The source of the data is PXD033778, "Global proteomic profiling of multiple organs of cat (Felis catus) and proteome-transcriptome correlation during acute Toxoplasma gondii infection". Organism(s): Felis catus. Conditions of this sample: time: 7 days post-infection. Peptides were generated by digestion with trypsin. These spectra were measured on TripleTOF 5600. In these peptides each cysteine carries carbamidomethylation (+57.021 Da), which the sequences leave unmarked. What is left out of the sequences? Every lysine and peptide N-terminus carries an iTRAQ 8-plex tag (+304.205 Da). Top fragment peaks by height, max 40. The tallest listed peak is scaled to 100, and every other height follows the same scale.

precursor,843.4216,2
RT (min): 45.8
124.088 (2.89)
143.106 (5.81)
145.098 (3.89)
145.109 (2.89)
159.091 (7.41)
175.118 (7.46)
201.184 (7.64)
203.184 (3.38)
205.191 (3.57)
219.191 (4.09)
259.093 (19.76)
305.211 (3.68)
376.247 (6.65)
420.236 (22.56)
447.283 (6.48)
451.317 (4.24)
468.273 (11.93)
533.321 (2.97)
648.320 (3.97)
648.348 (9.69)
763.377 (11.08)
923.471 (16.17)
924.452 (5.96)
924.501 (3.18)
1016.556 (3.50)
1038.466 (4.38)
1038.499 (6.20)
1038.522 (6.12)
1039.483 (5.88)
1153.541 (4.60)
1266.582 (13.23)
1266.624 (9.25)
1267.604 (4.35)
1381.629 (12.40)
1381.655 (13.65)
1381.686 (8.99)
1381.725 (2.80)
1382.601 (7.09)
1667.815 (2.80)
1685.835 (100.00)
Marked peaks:
  159.091 imm W
  175.118 y1
  305.211 whole tag
  420.236 b1
  533.321 b2
  648.348 b3
  763.377 b4
  923.471 y7
  1038.499 b6
  1153.541 y9
  1266.624 y10
  1685.835 prec
Top hit: DLDDFQSWLSR
Confidence: secure, 99%
Competing matches: none
Modified residues: only the fixed ones; Theoretical neutral mass: 1684.8364 Da; Cleavages seen: 6 of 10; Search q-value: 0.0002; Species: Felis catus; Precursor neutral mass: 1684.829 Da; Order not shown by the fragments: F5-Q6, S7-S10